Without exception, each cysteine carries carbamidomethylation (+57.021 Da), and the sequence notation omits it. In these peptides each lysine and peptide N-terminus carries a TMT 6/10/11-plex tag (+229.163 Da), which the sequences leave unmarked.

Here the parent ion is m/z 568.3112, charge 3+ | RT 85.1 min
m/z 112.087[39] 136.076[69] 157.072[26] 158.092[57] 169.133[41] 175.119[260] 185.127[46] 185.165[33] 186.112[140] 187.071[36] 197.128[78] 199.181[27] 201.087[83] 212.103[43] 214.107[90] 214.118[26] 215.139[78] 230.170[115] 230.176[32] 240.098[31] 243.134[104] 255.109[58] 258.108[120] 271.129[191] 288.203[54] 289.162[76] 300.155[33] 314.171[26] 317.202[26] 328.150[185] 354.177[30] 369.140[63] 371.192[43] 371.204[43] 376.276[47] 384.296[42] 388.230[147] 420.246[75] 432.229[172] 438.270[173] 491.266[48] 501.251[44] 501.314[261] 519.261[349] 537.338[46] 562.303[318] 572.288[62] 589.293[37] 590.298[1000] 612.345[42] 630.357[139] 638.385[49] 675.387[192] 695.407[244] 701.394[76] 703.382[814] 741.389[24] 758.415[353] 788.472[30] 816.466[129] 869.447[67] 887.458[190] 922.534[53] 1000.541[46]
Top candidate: SDSALLEGAELVNR
How sure: very strong
PTMs: only the fixed ones | Chemical formula: C69[13C]4H124N19[15N]O26 | Precursor mass error: +1.0 ppm | Explained intensity: 75% | Protein match: Huntingtin (HTT, P42858) | Protein positions: 2112-2125 | Organism: Homo sapiens | Measured neutral mass: 1701.912 Da
Fragment ions:
m/z 112.087[39] [imm(R-17)] 136.076[69] [unknown] 157.072[26] [unknown] 158.092[57] [y1-17] 169.133[41] [unknown] 175.119[260] [y1] 185.127[46] [int(AL)] 185.165[33] [unknown] 186.112[140] [unknown] 187.071[36] [int(EG)] 197.128[78] [unknown] 199.181[27] [unknown] 201.087[83] [int(AE)] 212.103[43] [unknown] 214.107[90] [unknown] 214.118[26] [int(VN)] 215.139[78] [int(LE-28)] 230.170[115] [intact tag] 230.176[32] [unknown] 240.098[31] [int(EGA-18)] 243.134[104] [int(LE)] 255.109[58] [unknown] 258.108[120] [int(EGA)] 271.129[191] [unknown] 288.203[54] [unknown] 289.162[76] [y2] 300.155[33] [int(LEG)] 314.171[26] [int(AEL)] 317.202[26] [b1] 328.150[185] [unknown] 354.177[30] [unknown] 369.140[63] [unknown] 371.192[43] [int(LEGA)] 371.204[43] [y3-17] 376.276[47] [unknown] 384.296[42] [unknown] 388.230[147] [y3] 420.246[75] [unknown] 432.229[172] [b2] 438.270[173] [unknown] 491.266[48] [a3] 501.251[44] [b3-18] 501.314[261] [y4] 519.261[349] [b3] 537.338[46] [unknown] 562.303[318] [precursor-18(3+)] 572.288[62] [b4-18] 589.293[37] [unknown] 590.298[1000] [b4] 612.345[42] [y5-18] 630.357[139] [y5] 638.385[49] [unknown] 675.387[192] [a5] 695.407[244] [unknown] 701.394[76] [y6] 703.382[814] [b5] 741.389[24] [y7-17] 758.415[353] [y7] 788.472[30] [a6] 816.466[129] [b6] 869.447[67] [y8-18] 887.458[190] [y8] 922.534[53] [unknown] 1000.541[46] [y9]

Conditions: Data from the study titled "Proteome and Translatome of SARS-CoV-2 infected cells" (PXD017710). Taxonomy: Homo sapiens. The digestion used trypsin. For these measurements the instrument was Q Exactive HF and fragmentation was done by HCD.